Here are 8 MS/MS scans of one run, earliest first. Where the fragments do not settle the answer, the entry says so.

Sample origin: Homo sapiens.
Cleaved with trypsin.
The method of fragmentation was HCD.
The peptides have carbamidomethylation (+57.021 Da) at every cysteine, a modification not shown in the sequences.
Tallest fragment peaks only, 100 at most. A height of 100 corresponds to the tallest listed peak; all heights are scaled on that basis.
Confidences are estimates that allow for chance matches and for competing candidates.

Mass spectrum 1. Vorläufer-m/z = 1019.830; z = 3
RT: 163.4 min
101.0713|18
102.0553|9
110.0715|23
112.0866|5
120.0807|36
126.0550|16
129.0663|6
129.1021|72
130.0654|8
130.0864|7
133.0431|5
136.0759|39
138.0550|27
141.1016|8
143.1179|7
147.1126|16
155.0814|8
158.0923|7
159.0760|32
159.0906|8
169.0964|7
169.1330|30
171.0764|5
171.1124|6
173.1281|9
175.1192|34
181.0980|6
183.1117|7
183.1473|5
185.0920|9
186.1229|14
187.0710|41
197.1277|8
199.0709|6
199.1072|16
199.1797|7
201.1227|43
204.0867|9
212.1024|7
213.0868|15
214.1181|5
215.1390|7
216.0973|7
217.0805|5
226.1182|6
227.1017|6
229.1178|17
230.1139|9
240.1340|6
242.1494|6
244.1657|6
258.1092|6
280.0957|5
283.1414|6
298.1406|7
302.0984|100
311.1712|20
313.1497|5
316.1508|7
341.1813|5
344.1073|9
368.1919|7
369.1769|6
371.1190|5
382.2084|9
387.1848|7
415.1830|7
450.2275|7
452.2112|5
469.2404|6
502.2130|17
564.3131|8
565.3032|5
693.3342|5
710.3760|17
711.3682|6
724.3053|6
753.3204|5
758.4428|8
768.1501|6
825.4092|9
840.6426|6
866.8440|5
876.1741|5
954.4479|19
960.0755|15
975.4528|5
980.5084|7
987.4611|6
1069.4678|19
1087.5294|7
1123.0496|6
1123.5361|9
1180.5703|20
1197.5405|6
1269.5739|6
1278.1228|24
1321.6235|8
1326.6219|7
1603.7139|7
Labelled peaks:
- 102.06: imm E
- 112.09: imm R-NH3
- 120.08: imm F
- 136.08: imm Y
- 158.09: y1-NH3
- 159.08: a2
- 175.12: y1
- 187.07: b2
- 298.14: internal-DLS-H2O
- 302.10: b3
- 311.17: internal-PVN
- 316.15: internal-DLS
- 382.21: internal-PVNA
- 387.18: a4
- 415.18: b4
- 450.23: y4
- 469.24: internal-PVNAS
- 502.21: b5
- 710.38: y6
- 825.41: y7
- 954.45: y8
- 987.46: y16++
- 1069.47: y9
- 1087.53: y18++
- 1123.05: y19++
- 1180.57: y10-NH3
- 1278.12: y22++
- 1326.62: y11
- 1603.71: y13
Top hit: DADLSPVNASIIKENYEKDEDFLSSTR selected as M+1 (90%)
Bond coverage: 15 of 26 | Neutral mass: 3056.468 Da (M+1 peak)

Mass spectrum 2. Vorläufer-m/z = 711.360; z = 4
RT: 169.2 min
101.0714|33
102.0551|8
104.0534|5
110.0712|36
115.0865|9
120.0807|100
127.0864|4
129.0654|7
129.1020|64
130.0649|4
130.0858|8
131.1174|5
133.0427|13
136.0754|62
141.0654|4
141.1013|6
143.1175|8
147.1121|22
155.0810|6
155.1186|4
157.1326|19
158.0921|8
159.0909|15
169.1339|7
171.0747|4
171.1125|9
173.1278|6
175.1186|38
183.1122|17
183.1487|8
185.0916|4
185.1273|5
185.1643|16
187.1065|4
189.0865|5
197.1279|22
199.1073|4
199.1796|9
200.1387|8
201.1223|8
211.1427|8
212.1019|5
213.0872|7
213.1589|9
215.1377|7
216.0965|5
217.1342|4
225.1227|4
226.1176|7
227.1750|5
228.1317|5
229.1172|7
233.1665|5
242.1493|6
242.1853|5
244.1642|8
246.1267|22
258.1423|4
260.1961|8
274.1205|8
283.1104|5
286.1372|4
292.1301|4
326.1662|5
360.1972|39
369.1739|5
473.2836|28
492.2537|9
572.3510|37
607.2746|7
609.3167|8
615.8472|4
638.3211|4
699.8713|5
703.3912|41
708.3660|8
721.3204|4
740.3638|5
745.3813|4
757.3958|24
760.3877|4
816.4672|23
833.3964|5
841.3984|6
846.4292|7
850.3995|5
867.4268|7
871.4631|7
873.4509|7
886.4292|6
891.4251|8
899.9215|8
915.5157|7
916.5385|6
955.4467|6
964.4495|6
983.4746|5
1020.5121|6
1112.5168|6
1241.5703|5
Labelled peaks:
- 102.06: imm E
- 104.05: imm M
- 133.04: a1
- 158.09: y1-NH3
- 175.12: y1
- 242.15: internal-LGA
- 246.13: a2
- 274.12: b2
- 360.20: y4
- 473.28: y5
- 492.25: b8++
- 572.35: y6
- 703.39: y7
- 740.36: b6-NH3
- 757.40: b6
- 816.47: y8
- 841.40: b14-H2O++
- 850.40: b14++
- 891.43: b15-NH3++
- 899.92: b15++
- 955.45: b16-H2O++
- 964.45: b16++
- 983.47: b8
- 1112.52: b9
- 1241.57: b10
Top hit: CLLDRVPEEEKDTNVQ[Deamidated]VLMVLGAGR (80%)
Neutral mass: 2841.411 Da

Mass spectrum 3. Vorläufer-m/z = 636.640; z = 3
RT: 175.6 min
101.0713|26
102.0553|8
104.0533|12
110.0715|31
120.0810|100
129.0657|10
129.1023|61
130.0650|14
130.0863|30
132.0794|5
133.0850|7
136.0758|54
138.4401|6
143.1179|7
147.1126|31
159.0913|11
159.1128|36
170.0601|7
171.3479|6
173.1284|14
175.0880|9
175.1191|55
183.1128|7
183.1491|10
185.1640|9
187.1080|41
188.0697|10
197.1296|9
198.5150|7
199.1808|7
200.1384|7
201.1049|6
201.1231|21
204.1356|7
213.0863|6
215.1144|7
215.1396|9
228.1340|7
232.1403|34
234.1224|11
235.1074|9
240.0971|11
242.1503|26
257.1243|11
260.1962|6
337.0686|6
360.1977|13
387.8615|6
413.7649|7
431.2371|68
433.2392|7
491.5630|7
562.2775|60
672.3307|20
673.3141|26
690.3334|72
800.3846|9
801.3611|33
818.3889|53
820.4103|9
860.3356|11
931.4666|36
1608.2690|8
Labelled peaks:
- 101.07: imm Q
- 102.06: imm E
- 104.05: imm M
- 120.08: imm F
- 143.12: a2
- 159.11: internal-SV-CO
- 175.12: y1
- 187.11: internal-SV
- 215.11: y2-NH3
- 232.14: y2
- 242.15: internal-IQ
- 257.12: internal-QQ
- 360.20: y3
- 431.24: y4
- 562.28: y5
- 673.31: y6-NH3
- 690.33: y6
- 801.36: y7-NH3
- 818.39: y7
- 860.34: b8-NH3
- 931.47: y8
Top hit: LGNEDFNSVIQQMAQGR selected as M+1 (45%); alternatively LGNEDFN[Deamidated]SVIQQMAQGR (25%); alternatively LGN[Deamidated]EDFNSVIQQMAQGR (20%)
Neutral mass: 1906.898 Da (M+1 peak)

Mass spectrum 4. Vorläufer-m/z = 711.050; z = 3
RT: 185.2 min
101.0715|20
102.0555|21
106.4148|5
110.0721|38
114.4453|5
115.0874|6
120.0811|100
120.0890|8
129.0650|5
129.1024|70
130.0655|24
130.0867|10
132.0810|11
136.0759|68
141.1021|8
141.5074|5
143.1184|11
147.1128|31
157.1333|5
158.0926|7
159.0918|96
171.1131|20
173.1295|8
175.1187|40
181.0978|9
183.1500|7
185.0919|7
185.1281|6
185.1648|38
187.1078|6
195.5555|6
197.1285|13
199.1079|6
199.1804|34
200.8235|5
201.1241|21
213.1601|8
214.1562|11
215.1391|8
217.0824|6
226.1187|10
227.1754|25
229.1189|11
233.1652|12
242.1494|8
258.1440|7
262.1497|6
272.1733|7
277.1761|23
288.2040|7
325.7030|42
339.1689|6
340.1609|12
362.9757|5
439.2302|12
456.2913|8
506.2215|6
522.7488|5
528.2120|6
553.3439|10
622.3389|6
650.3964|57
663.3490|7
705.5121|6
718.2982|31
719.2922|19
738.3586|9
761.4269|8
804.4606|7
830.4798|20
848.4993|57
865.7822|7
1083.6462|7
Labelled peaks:
- 101.07: a1
- 158.09: y1-NH3
- 159.09: imm W
- 175.12: y1
- 214.16: a2
- 242.15: b2
- 277.18: y5++
- 288.20: y2
- 325.70: y6++
- 340.16: internal-PQN
- 439.23: internal-PQNV
- 456.29: y4
- 553.34: y5
- 650.40: y6
- 663.35: b6-NH3
- 830.48: y8-H2O
- 848.50: y8
Top hit: QLPQNVLDTSWPTPPPALR selected as M+1 (85%)
Bond coverage: 7 of 18 | Neutral mass: 2130.128 Da (M+1 peak)

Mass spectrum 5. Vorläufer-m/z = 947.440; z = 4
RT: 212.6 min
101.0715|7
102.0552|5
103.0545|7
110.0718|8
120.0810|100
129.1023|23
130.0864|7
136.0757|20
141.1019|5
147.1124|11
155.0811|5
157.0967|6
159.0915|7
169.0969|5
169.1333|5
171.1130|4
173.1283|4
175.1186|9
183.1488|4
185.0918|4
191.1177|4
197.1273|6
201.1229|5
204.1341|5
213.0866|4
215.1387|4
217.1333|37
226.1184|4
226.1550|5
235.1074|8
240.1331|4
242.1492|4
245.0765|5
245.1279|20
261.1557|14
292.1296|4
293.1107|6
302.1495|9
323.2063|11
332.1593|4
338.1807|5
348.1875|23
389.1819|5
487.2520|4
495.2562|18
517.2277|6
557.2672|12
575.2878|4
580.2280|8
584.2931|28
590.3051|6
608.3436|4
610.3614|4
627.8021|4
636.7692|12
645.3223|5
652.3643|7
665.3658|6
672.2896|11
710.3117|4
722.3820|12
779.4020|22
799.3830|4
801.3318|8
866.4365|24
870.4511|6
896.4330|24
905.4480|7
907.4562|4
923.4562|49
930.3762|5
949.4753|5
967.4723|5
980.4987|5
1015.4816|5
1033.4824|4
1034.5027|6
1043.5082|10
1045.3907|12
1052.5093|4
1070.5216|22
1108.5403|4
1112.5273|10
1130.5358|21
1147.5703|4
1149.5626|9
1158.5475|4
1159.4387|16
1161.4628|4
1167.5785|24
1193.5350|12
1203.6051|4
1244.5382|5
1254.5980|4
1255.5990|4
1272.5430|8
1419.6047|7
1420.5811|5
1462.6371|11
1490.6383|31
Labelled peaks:
- 102.06: imm E
- 120.08: imm F
- 129.10: y1-H2O
- 130.09: y1-NH3
- 141.10: internal-AP-CO
- 147.11: y1
- 157.10: internal-PS-CO
- 169.10: internal-AP
- 171.11: internal-GL
- 185.09: internal-PS
- 197.13: internal-LT-H2O
- 204.13: y2
- 215.14: internal-LT
- 217.13: internal-PF-CO
- 226.16: internal-PK
- 235.11: internal-FS
- 245.08: internal-DE
- 245.13: internal-PF
- 261.16: y3
- 292.13: internal-FGS
- 302.15: internal-PFG
- 323.21: internal-PPK
- 332.16: internal-FSP
- 338.18: b3-NH3
- 348.19: y4
- 389.18: internal-SPFG
- 495.26: y5
- 557.27: b5
- 575.29: y13-H2O++
- 580.23: b10++
- 584.29: y13++
- 608.34: y6
- 627.80: y14++
- 636.77: b11++
- 652.36: internal-PPKLTD
- 665.37: y7
- 672.29: b6
- 722.38: y8
- 779.40: y9
- 801.33: b7
- 866.44: y10
- 905.45: y11-H2O
- 923.46: y11
- 930.38: b8
- 1052.51: y12-H2O
- 1070.52: y12
- 1149.56: y13-H2O
- 1159.44: b10
- 1167.58: y13
- 1193.54: b21++
- 1244.54: a11
- 1254.60: y14
- 1255.60: y14 13C
- 1272.54: b11
- 1419.60: b12
- 1462.64: a13
- 1490.64: b13
Top hit: RTPSDDEEDNLFAPPKLTDEDFSPFGSGGGLFSGGK (99%)
Bond coverage: 23 of 35 | Neutral mass: 3785.731 Da

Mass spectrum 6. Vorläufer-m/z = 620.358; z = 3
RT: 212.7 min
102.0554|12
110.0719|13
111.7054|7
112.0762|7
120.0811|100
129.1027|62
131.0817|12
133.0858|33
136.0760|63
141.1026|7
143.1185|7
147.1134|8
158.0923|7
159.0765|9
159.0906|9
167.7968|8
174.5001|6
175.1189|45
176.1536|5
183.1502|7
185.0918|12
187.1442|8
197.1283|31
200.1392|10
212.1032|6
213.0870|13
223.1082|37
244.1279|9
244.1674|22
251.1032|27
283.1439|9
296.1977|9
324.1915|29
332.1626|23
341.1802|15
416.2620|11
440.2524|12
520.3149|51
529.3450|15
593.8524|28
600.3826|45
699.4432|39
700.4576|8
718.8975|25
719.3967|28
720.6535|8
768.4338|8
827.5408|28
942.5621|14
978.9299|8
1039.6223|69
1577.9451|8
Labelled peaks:
- 120.08: imm F
- 136.08: imm Y
- 158.09: y1-NH3
- 175.12: y1
- 185.09: internal-PD-CO
- 197.13: a2
- 213.09: internal-PD
- 223.11: internal-SY-CO
- 244.13: internal-DK
- 251.10: internal-SY
- 296.20: a3
- 324.19: b3
- 341.18: internal-PDK
- 416.26: y3
- 440.25: internal-PDKV
- 520.31: y9++
- 529.35: y4
- 593.85: y10++
- 600.38: y5
- 699.44: y6
- 718.90: y12++
- 719.40: y12++ 13C
- 768.43: y13++
- 827.54: y7
- 942.56: y8
- 1039.62: y9
Top hit: [Gln->pyro-Glu]-QLVVSYFPDKVALLQR (90%)
Bond coverage: 11 of 15 | Neutral mass: 1858.052 Da

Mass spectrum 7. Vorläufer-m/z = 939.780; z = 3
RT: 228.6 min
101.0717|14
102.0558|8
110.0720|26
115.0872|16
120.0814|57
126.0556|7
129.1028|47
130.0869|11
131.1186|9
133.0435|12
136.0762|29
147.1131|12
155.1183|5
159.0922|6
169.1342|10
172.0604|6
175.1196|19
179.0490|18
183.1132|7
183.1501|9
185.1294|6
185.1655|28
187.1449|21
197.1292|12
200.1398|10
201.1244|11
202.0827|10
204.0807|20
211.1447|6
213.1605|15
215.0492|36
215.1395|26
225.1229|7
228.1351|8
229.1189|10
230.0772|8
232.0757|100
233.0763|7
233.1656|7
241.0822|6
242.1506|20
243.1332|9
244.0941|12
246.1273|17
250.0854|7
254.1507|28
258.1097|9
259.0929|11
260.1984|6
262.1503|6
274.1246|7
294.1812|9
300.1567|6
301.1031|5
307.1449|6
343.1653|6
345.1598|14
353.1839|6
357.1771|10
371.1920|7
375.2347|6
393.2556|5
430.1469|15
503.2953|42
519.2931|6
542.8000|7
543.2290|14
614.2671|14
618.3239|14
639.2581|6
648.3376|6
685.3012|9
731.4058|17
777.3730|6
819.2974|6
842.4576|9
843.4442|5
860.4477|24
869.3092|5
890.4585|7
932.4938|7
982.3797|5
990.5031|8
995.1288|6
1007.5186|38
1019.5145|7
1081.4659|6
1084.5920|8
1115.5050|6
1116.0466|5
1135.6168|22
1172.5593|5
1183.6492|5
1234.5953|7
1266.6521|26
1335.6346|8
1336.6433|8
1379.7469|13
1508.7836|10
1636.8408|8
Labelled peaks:
- 101.07: imm Q
- 102.06: imm E
- 120.08: imm F
- 133.04: imm C(cam)
- 136.08: imm Y
- 175.12: y1
- 204.08: a2
- 232.08: b2
- 233.08: b2 13C
- 262.15: y2
- 345.16: b3
- 353.18: internal-LQE-H2O
- 357.18: internal-LQD
- 371.19: internal-LQE
- 375.23: y3
- 503.30: y4
- 618.32: y5
- 731.41: y6
- 860.45: y7
- 932.49: y15++
- 990.50: y8-NH3
- 1007.52: y8
- 1135.62: y9
- 1172.56: y19++
- 1266.65: y10
- 1379.75: y11
- 1508.78: y12
- 1636.84: y13
Top hit: ACLQDSYDNLQEIMKFEIDQLSR selected as M+1 (90%)
Bond coverage: 17 of 22 | Neutral mass: 2816.318 Da (M+1 peak)

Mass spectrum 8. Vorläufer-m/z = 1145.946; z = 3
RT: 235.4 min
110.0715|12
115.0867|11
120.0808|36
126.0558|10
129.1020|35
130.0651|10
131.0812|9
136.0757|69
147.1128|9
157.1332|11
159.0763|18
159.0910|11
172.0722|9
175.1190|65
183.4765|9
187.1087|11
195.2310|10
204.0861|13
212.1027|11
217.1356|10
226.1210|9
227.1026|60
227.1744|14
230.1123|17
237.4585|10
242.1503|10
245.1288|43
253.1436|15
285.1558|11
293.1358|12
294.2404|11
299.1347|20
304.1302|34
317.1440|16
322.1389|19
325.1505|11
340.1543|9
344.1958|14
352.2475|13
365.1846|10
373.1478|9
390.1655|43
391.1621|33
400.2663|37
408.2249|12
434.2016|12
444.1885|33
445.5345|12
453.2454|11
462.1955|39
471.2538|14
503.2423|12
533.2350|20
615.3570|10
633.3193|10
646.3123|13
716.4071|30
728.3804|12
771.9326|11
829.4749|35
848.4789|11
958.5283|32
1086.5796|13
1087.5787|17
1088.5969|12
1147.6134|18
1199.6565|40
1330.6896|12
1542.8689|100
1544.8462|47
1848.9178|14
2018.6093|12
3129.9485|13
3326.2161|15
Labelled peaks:
- 120.08: imm F
- 131.08: a2
- 136.08: imm Y
- 159.08: b2
- 172.07: internal-GN
- 175.12: y1
- 187.11: internal-SV
- 212.10: b3-H2O
- 227.10: internal-PE
- 230.11: b3
- 242.15: internal-LQ
- 245.13: internal-PF
- 285.16: internal-GNL
- 299.13: b4-H2O
- 304.13: internal-ASY-H2O
- 317.14: b4
- 322.14: internal-ASY
- 344.20: internal-PFV
- 390.17: internal-PEY
- 400.27: y3
- 462.20: b5-H2O
- 471.25: y8-NH3++
- 533.24: b6-H2O
- 615.36: y5
- 646.31: b7-H2O
- 716.41: y6
- 771.93: y13++
- 829.47: y7
- 958.53: y8
- 1086.58: y9
- 1087.58: y9 13C
- 1199.66: y10
- 1542.87: y13
Top hit: SAASYALGSISVGNLPEYLPFVLQEITSQPKR (90%)
Bond coverage: 12 of 31 | Neutral mass: 3434.816 Da